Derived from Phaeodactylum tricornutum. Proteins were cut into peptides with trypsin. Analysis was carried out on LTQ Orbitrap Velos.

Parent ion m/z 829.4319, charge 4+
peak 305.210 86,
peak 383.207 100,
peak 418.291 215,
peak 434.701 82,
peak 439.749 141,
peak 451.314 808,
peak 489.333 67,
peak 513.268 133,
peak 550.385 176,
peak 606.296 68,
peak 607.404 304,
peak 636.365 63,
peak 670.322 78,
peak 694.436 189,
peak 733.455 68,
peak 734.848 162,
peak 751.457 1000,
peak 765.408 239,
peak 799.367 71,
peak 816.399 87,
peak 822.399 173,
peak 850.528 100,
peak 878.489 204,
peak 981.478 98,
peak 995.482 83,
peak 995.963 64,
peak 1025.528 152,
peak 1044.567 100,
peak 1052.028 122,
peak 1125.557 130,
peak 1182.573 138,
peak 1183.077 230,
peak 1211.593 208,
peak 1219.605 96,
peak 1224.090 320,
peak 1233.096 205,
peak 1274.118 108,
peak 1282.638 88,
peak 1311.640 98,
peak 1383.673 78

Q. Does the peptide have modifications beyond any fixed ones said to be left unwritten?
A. Yes. To report: an iTRAQ 8-plex tag on the N-terminus, oxidation on M3, oxidation on M6 and an iTRAQ 8-plex tag on K25.

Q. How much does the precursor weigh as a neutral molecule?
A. A neutral mass of 3313.698 Da follows from (m/z − 1.00728) × 4.

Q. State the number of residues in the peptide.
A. Number of residues: 25.

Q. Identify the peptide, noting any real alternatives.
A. {"[iTRAQ8plex]-IAM[Oxidation]EIM[Oxidation]GEQEEVVGHIFNTVGSGVK[iTRAQ8plex]": "almost certain"}

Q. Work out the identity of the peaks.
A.
cleaved tag: 305.210
b1+: 418.291
y1+: 451.314
b2+: 489.333
y2+: 550.385
y3+: 607.404
b3+: 636.365
y4+: 694.436
y5-H2O+: 733.455
y5+: 751.457
b4+: 765.408
y6+: 850.528
b5+: 878.489
b15++: 995.482
b6+: 1025.528
b16++: 1052.028
b17++: 1125.557
b18++: 1182.573
b18++ isotope: 1183.077
b8+: 1211.593
b19-H2O++: 1224.090
b19++: 1233.096
b20-NH3++: 1274.118
b20++: 1282.638

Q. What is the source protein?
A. Uncharacterized protein (PHATRDRAFT_44908, B7FW30), residues 705 to 729.

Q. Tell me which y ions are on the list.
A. y1, y2, y3, y4, y5 and y6.

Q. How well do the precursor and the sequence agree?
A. By calculation the m/z is 829.4360, which means an error of -4.9 ppm.